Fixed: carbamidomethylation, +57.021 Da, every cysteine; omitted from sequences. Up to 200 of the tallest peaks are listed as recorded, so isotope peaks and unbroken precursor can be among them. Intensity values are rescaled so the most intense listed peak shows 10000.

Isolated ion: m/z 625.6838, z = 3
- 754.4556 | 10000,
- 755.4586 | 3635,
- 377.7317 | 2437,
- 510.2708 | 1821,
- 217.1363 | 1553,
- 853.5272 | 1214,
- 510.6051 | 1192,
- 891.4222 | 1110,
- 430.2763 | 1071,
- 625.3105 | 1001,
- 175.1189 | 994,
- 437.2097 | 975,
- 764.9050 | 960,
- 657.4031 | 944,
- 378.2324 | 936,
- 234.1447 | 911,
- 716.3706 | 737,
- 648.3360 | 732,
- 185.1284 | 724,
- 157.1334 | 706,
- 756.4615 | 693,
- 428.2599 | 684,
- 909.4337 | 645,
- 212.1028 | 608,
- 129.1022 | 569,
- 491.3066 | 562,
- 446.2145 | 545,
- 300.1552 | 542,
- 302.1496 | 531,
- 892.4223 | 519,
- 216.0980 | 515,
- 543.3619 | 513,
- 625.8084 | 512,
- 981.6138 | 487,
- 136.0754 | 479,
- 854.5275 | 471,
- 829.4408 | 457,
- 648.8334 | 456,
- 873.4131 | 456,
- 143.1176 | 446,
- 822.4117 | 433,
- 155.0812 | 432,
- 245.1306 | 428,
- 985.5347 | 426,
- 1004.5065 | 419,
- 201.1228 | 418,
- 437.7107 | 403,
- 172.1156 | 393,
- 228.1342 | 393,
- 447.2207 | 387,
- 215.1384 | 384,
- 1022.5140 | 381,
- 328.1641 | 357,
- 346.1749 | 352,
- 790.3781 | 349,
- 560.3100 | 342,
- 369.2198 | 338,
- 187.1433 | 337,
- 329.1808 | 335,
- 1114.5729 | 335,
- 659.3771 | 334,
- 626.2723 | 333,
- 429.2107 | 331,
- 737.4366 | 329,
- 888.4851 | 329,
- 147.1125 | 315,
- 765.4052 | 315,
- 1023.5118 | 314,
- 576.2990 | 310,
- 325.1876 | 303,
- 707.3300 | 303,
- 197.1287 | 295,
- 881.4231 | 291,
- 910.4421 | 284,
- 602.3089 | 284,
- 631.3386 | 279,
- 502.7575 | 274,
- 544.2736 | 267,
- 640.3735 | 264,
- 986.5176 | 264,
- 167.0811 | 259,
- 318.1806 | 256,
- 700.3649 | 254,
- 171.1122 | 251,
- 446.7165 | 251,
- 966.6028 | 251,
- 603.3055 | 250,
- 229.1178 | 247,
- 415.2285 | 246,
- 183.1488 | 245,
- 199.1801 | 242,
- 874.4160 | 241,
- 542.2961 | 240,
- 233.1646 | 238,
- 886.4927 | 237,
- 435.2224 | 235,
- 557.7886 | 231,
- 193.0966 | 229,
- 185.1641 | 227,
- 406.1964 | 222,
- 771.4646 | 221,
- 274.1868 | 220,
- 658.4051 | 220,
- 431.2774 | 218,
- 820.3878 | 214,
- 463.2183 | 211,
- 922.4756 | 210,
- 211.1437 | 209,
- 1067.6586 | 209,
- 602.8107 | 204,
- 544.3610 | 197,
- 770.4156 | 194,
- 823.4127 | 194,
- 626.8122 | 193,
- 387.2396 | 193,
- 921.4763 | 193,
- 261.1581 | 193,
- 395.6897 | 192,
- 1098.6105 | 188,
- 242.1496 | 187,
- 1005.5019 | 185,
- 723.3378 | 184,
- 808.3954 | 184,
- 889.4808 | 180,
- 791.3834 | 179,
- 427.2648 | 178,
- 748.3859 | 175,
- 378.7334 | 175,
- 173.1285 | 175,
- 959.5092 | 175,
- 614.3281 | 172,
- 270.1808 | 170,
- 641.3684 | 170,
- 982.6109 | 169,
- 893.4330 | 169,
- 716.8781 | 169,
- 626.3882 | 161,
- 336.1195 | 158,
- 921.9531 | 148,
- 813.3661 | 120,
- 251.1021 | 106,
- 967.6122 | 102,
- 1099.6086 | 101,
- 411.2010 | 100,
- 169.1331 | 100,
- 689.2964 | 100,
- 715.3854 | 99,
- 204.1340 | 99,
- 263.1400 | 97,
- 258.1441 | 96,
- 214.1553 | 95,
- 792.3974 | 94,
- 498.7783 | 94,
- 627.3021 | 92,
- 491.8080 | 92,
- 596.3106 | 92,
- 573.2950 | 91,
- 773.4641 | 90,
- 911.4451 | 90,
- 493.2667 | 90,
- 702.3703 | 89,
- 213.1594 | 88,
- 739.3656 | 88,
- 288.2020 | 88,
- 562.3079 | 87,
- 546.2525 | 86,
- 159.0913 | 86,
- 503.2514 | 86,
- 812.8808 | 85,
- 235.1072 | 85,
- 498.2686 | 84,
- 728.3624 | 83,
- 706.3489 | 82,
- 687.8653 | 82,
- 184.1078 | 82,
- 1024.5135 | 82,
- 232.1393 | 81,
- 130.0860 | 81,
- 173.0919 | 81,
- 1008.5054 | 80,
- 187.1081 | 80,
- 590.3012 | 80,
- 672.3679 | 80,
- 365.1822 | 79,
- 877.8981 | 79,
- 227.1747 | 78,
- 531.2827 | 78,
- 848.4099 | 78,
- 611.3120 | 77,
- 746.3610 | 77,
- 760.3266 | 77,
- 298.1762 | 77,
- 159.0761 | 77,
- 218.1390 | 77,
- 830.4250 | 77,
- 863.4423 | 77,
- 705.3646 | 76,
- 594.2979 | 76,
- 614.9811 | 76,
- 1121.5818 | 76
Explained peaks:
mz,ion
175.1189,y1
274.1868,y2
430.2763,y4
543.3619,y5
657.4031,y6
754.4556,y7
377.7317,y7 2+
853.5272,y8
427.2648,y8 2+
966.6028,y9
1067.6586,y10
185.1284,b2
300.1552,b3
463.2183,b4
909.4337,b8
1022.5140,b9
1121.5818,b10
640.3735,y6-NH3
737.4366,y7-NH3
369.2198,y7-NH3 2+
790.3781,b7-H2O
891.4222,b8-H2O
1004.5065,b9-H2O
157.1334,a2
435.2224,a4
143.1176,internal LG-CO
169.1331,internal VP-CO
171.1122,internal LG
184.1078,internal PN-CO
185.1641,internal LV-CO
187.1433,internal TL-CO
197.1287,internal VP
212.1028,internal PN
213.1594,internal LV
215.1384,internal TL
228.1342,internal NL
245.1306,internal PF
270.1808,internal LGV
325.1876,internal PNL
328.1641,internal PFT-H2O
346.1749,internal PFT
447.2207,internal PFTT
560.3100,internal PFTTL
659.3771,internal PFTTLV
136.0754,imm Y
378.2324,y7 2+ iso1
378.7334,y7 2+ iso2
431.2774,y4 iso1
544.3610,y5 iso1
658.4051,y6 iso1
755.4586,y7 iso1
756.4615,y7 iso2
791.3834,b7-H2O iso1
854.5275,y8 iso1
892.4223,b8-H2O iso1
893.4330,b8-H2O iso2
910.4421,b8 iso1
911.4451,b8 iso2
967.6122,y9 iso1
1005.5019,b9-H2O iso1
1023.5118,b9 iso1
1024.5135,b9 iso2
Peptide candidates: {"IADYPFTTLVPNLGVVR": "99%"}
Mods: none | Calculated monoisotopic mass: 1874.0302 Da | Explained intensity: 52% | Backbone bonds with an ion: 12 of 16 | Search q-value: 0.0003

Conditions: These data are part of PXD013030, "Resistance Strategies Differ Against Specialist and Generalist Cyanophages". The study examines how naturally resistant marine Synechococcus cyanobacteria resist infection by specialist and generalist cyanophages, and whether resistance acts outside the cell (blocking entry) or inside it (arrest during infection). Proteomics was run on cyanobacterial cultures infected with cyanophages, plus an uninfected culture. Sample conditions: organism: Synechococcus; treatment: uninfected. The peptides come from proteins digested with trypsin. Note that the data were acquired on Q Exactive with HCD fragmentation.